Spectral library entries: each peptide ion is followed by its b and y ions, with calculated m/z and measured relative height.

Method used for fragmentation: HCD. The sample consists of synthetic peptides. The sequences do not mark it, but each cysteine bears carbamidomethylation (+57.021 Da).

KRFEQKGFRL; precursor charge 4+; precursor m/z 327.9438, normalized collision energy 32
132.102:3 [y1]
218.139:4 [y3 2+]
281.161:6 [b4 2+]
285.203:1 [b2]
288.203:21 [y2]
310.698:2 [y5 2+]
345.190:2 [b5 2+]
394.224:2 [y9 3+]
435.271:33 [y3]
492.293:100 [y4]
620.388:13 [y5]
689.373:3 [b5]
748.446:4 [y6]
877.489:2 [y7]

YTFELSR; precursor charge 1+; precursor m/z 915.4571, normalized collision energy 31
175.119:90 [y1]
262.151:18 [y2]
265.118:16 [b2]
375.235:100 [y3]
412.187:11 [b3]
504.278:9 [y4]
541.229:86 [b4]
651.346:14 [y5]
654.313:30 [b5]
741.345:9 [b6]
752.394:6 [y6]

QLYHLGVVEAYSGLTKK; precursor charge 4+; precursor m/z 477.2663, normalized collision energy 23
147.113:7 [y1]
242.150:4 [b2]
273.684:11 [y5 2+]
275.208:4 [y2]
317.200:44 [y6 2+]
365.873:33 [y10 3+]
376.255:15 [y3]
398.732:33 [y7 2+]
434.250:59 [y8 2+]
455.598:15 [y13 3+]
455.761:4 [b8 2+]
489.340:11 [y4]
498.772:100 [y9 2+]
501.284:19 [y14 3+]
520.282:26 [b9 2+]
542.272:7 [b4]
546.361:56 [y5]
548.306:81 [y10 2+]
555.638:59 [y15 3+]
555.801:22 [b10 2+]
593.333:15 [y16 3+]
597.840:15 [y11 2+]
626.351:48 [y12 2+]
633.393:93 [y6]
682.893:15 [y13 2+]
796.456:30 [y7]
811.446:7 [b7]
867.493:15 [y8]
996.536:7 [y9]
1110.594:4 [b10]

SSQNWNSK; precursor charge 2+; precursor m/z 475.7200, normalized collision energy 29
147.113:20 [y1]
175.071:43 [b2]
234.145:48 [y2]
303.130:3 [b3]
348.188:44 [y3]
388.688:9 [y6 2+]
417.173:5 [b4]
432.204:7 [y7 2+]
534.267:46 [y4]
603.252:3 [b5]
648.310:100 [y5]
776.369:49 [y6]
863.401:10 [y7]

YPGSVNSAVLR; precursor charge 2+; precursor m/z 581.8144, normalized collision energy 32
175.119:5 [y1]
261.123:7 [b2]
288.203:3 [y2]
318.145:3 [b3]
387.271:2 [y3]
405.177:3 [b4]
458.309:4 [y4]
500.283:100 [y10 2+]
504.245:1 [b5]
545.341:6 [y5]
659.383:23 [y6]
758.452:10 [y7]
845.484:11 [y8]
902.505:44 [y9]
999.558:10 [y10]

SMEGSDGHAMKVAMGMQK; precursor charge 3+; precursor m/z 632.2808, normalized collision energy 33
147.113:23 [y1]
219.080:59 [b2]
275.171:21 [y2]
348.122:8 [b3]
406.212:10 [y3]
446.741:3 [y8 2+]
463.233:28 [y4]
547.780:3 [y10 2+]
594.274:24 [y5]
616.309:11 [y11 2+]
644.820:35 [y12 2+]
665.311:38 [y6]
702.333:13 [y13 2+]
745.849:15 [y14 2+]
764.379:27 [y7]
774.360:90 [y15 2+]
838.881:100 [y16 2+]
892.474:24 [y8]
904.402:8 [y17 2+]
1023.515:22 [y9]
1094.552:25 [y10]

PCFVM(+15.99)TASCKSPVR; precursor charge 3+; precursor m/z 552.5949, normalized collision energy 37
175.119:47 [y1]
258.091:66 [b2]
274.187:4 [y2]
371.240:50 [y3]
373.703:11 [y6 2+]
405.159:34 [b3]
417.219:12 [y7 2+]
452.737:11 [y8 2+]
458.272:93 [y4]
503.261:9 [y9 2+]
504.228:52 [b4]
576.779:13 [y10 2+]
586.367:55 [y5]
626.313:15 [y11 2+]
651.263:16 [b5]
699.847:10 [y12 2+]
746.398:47 [y6]
779.862:3 [y13 2+]
833.430:100 [y7]
904.467:49 [y8]
1005.515:61 [y9]
1152.550:15 [y10]

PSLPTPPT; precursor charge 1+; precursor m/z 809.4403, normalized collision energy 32
185.092:2 [b2]
217.118:10 [y2]
298.176:6 [b3]
314.171:100 [y3]
395.229:4 [b4]
415.219:2 [y4]
496.277:6 [b5]
512.271:10 [y5]
625.356:3 [y6]

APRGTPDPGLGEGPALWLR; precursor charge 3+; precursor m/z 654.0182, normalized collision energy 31
169.097:5 [b2]
175.119:13 [y1]
288.203:11 [y2]
348.177:5 [b7 2+]
378.232:20 [y6 2+]
396.704:6 [b8 2+]
406.742:8 [y7 2+]
425.214:37 [b9 2+]
474.282:30 [y3]
481.756:17 [b10 2+]
483.267:10 [b5]
510.267:16 [b11 2+]
574.788:4 [b12 2+]
587.366:19 [y4]
603.299:4 [b13 2+]
633.354:17 [y12 2+]
658.404:14 [y5]
695.347:100 [b7]
755.456:57 [y6]
812.478:76 [y7]
849.421:78 [b9]
896.479:1 [y17 2+]
941.520:22 [y8]
962.505:16 [b10]
998.542:83 [y9]
1019.527:7 [b11]
1111.626:4 [y10]
1148.569:5 [b12]
1168.647:6 [y11]
1205.591:6 [b13]

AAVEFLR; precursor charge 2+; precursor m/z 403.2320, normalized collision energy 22
143.081:40 [b2]
175.119:7 [y1]
242.150:15 [b3]
288.203:6 [y2]
332.195:52 [y5 2+]
367.713:6 [y6 2+]
371.193:4 [b4]
435.271:49 [y3]
564.314:100 [y4]
663.382:94 [y5]
734.420:14 [y6]

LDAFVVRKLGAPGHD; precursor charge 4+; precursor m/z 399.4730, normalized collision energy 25
134.045:12 [y1]
213.093:4 [y4 2+]
229.118:13 [b2]
271.104:6 [y2]
300.155:3 [b3]
328.125:2 [y3]
333.664:2 [y7 2+]
383.556:5 [y11 3+]
397.711:1 [y8 2+]
425.178:25 [y4]
432.579:45 [y12 3+]
456.258:59 [y13 3+]
465.282:7 [b8 2+]
475.762:6 [y9 2+]
494.600:100 [y14 3+]
496.215:2 [y5]
525.296:43 [y10 2+]
553.237:13 [y6]
574.830:69 [y11 2+]
648.365:62 [y12 2+]
666.321:3 [y7]

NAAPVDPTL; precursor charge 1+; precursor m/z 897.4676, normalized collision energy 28
186.087:15 [b2]
233.150:6 [y2]
257.124:20 [b3]
330.202:42 [y3]
354.177:5 [b4]
445.229:30 [y4]
453.246:4 [b5]
568.273:9 [b6]
641.350:100 [y6]
712.388:18 [y7]
766.373:2 [b8]

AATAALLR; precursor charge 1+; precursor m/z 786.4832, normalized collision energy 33
175.119:100 [y1]
244.129:22 [b3]
315.166:23 [b4]
386.203:61 [b5]
499.287:32 [b6]